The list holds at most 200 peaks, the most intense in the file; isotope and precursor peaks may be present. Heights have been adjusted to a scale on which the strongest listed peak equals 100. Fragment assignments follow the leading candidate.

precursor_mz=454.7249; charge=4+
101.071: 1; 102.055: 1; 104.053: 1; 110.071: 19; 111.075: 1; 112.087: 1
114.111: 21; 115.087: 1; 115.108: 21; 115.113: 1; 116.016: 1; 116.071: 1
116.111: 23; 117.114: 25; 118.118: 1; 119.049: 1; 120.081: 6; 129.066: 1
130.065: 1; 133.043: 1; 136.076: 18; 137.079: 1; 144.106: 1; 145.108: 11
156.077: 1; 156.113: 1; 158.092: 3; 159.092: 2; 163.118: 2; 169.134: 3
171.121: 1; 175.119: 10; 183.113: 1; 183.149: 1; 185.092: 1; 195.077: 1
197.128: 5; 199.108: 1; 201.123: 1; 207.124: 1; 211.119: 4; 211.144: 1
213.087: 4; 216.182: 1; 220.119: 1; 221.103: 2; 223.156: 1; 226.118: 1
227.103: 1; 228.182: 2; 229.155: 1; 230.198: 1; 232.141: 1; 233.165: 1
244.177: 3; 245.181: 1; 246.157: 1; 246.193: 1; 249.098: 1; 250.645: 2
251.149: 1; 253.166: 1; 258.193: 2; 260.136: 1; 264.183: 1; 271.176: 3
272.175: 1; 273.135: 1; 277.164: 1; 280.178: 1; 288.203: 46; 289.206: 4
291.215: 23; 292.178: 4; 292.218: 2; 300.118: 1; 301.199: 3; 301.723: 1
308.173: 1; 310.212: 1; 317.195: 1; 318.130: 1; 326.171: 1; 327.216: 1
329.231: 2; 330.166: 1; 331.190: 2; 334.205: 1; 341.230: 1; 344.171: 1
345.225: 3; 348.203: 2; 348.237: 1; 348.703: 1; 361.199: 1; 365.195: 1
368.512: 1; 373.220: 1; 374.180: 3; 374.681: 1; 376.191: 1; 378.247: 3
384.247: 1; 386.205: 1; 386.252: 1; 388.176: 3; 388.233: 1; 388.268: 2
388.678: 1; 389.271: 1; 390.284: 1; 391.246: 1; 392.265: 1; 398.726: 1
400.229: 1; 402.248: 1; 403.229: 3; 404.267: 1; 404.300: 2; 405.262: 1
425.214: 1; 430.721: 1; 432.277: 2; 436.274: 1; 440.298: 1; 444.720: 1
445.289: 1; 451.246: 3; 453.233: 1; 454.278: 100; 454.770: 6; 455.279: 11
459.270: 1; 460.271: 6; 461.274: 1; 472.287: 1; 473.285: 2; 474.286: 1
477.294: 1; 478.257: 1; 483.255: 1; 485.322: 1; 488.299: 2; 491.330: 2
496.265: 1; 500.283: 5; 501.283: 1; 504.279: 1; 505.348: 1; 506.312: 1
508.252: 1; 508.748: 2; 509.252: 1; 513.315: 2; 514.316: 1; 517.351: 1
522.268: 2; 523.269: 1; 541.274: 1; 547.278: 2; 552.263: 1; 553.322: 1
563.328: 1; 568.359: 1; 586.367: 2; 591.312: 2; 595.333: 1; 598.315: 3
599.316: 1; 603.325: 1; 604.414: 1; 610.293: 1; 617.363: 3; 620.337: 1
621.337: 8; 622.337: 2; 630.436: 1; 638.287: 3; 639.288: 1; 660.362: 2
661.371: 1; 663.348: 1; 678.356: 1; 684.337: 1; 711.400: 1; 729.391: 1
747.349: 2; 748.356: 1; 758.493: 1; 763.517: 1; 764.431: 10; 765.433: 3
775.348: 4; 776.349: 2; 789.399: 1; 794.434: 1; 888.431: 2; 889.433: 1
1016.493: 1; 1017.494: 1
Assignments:
| m/z | ion |
|---|---|
| 101.071 | imm Q |
| 110.071 | imm H |
| 111.075 | imm H 13C |
| 112.087 | imm R-NH3 |
| 114.111 | reporter |
| 115.108 | reporter |
| 115.113 | reporter |
| 116.111 | reporter |
| 117.114 | reporter |
| 118.118 | reporter 13C |
| 120.081 | imm F |
| 133.043 | imm C(cam) |
| 136.076 | imm Y |
| 137.079 | imm Y 13C |
| 145.108 | tag ion |
| 158.092 | y1-NH3 |
| 159.092 | imm W |
| 175.119 | y1 |
| 185.092 | internal PD-CO |
| 213.087 | internal PD |
| 223.156 | internal HI-CO |
| 250.645 | y4²⁺ |
| 251.149 | internal HI |
| 271.176 | y2-NH3 |
| 288.203 | y2 |
| 289.206 | y2 13C |
| 326.171 | internal PDI |
| 331.190 | b1 |
| 386.205 | y3-NH3 |
| 388.176 | b4²⁺ |
| 388.678 | b4²⁺ 13C |
| 403.229 | y3 |
| 444.720 | b5²⁺ |
| 478.257 | b2 |
| 483.255 | y4-NH3 |
| 500.283 | y4 |
| 501.283 | y4 13C |
| 508.748 | b6²⁺ |
| 509.252 | b6²⁺ 13C |
| 610.293 | a3 |
| 638.287 | b3 |
| 639.288 | b3 13C |
| 663.348 | y5 |
| 747.349 | a4 |
| 748.356 | a4 13C |
| 775.348 | b4 |
| 776.349 | b4 13C |
| 888.431 | b5 |
| 889.433 | b5 13C |
| 1016.493 | b6 |
| 1017.494 | b6 13C |
Plausible peptides: {"[+144.1021]-WFC[+57.0215]HIQHYPDIR": "high"}
Modifications: an iTRAQ 4-plex tag on the N-terminus and carbamidomethylation on C3 | Molecular formula: C82[13C]3H118N23[15N]O19S | Error: -5.0 ppm | Share of listed intensity explained: 45% | Bonds covered: 11 of 11 | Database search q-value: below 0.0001 | Taxon: Mus musculus | Measured neutral mass: 1814.870 Da

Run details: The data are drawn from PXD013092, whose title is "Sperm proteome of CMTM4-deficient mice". The biological material was derived from Mus musculus. Sample details: material: sperm; itraq mix: Cmtm4 knockout and wild type. Proteolysis: trypsin. The mass spectrometer used for acquisition was Q Exactive.